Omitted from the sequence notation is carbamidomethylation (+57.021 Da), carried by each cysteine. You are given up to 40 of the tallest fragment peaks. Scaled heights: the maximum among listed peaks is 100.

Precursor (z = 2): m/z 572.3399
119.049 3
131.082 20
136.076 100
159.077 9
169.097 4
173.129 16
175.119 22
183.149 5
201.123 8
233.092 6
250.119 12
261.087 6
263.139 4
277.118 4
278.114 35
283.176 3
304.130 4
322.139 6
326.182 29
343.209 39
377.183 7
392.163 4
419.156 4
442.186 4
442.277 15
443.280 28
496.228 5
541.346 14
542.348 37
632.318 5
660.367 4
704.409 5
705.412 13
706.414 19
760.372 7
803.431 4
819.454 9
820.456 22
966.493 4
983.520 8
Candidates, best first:
- TVLAVSQANIK	possible, 60%
- FHKRISSIR	unlikely, 5%
Different peptides fit this precursor.
Observed mass: 1142.665 Da
Peak assignments, taking the likeliest candidate: 173.129 = a2, 201.123 = b2, 660.367 = y6

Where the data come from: Species in the dataset: Spodoptera frugiperda and Trichoplusia ni. Recorded for this sample: strain: Sf21; material: cells; extract: tryptic peptides, high pH reversed-phase prefractionated; method: MaxQuant Andromeda peak list, HCD FTMS. Protease for the digest: trypsin. Peaks come from MaxQuant's processed lists, in which most multiply charged fragments are given as 1+.